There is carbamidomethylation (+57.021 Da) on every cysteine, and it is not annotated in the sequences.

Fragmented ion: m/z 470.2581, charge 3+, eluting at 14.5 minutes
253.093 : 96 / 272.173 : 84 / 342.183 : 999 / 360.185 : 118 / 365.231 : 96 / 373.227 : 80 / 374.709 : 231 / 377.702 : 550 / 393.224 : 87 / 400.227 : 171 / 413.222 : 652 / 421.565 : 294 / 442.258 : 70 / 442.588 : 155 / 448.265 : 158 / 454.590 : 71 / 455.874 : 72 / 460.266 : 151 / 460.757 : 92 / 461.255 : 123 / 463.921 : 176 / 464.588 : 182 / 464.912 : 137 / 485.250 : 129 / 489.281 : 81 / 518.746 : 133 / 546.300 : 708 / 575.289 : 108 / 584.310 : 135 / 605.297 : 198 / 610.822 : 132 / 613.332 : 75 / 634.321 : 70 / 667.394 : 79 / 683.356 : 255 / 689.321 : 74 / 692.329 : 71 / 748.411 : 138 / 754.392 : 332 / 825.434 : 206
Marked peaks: {"825.43": "y7", "413.22": "y7++", "485.25": "b4", "584.31": "b5", "518.75": "b9++", "575.29": "b10++", "464.59": "prec-NH3+++"}
Ranked matches:
* NDRVVGEEHLLK (prob. 90%)
Formula: C60H101N19O20
Calculated mass: 1407.7470 Da
Error: +3.9 ppm
Matched intensity: 20%
Bond coverage: 4 of 11
Source protein: Lipoprotein (MXAN_2188, Q1DAB2)
Species: Myxococcus xanthus
Stretches of unproven order: N1-V4, G6-H9, L11-K12

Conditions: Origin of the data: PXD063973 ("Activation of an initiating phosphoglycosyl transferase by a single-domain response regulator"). The biological source of the sample is Myxococcus xanthus DK 1622. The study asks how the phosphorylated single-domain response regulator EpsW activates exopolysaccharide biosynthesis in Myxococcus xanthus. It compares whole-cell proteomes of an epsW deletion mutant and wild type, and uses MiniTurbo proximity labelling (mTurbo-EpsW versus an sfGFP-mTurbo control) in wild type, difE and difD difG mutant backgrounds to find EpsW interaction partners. The sample: strain: DK1622 background; material: cells. Digested with trypsin. Fragmentation by HCD; spectra measured on Orbitrap Exploris 480.